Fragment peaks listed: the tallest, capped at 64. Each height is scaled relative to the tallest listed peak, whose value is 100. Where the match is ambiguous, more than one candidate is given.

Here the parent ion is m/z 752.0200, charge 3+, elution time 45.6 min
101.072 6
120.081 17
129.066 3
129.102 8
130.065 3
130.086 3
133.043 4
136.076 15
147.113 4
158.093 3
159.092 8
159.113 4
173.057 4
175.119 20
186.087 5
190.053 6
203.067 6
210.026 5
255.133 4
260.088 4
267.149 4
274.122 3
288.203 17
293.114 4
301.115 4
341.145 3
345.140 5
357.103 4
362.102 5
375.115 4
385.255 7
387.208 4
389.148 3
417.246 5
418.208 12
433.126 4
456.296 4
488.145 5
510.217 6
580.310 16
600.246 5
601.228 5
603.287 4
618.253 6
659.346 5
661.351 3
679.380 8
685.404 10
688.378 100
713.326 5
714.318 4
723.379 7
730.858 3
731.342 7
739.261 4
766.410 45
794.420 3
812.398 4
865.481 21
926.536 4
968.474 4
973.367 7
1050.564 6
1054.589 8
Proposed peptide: QTDC(+57.02)LLVGDSDGQVSVYELR
Reliability: 90%
Cleavages seen: 11 of 19
From protein: Dynein axonemal intermediate chain 4 (DNAI4, Q5VTH9)
Position in protein: 803-822
Residues whose order the peaks leave open: Q1-D3, C4-L5, V7-D11, G12-Q13
Peak annotations:
* 101.072 = a1
* 133.043 = immonium C(cam)
* 136.076 = immonium Y
* 158.093 = y1-NH3
* 175.119 = y1
* 260.088 = int(GDS)
* 288.203 = y2
* 301.115 = int(DGQ)
* 345.140 = b3
* 375.115 = int(GDSD)
* 387.208 = int(C(+57.02)LL)
* 389.148 = int(DC(+57.02)L)
* 417.246 = y3
* 488.145 = b4-NH3
* 580.310 = y4
* 600.246 = b5-H2O
* 601.228 = b5-NH3
* 618.253 = b5
* 679.380 = y5
* 713.326 = b6-H2O
* 714.318 = b6-NH3
* 731.342 = b6
* 766.410 = y6
* 812.398 = b7-H2O
* 865.481 = y7
* 1050.564 = y9

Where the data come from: The specimen is from Homo sapiens. Conditions of this sample: material: ejaculated spermatozoa. Proteins were cut into peptides with trypsin. The method of fragmentation was HCD.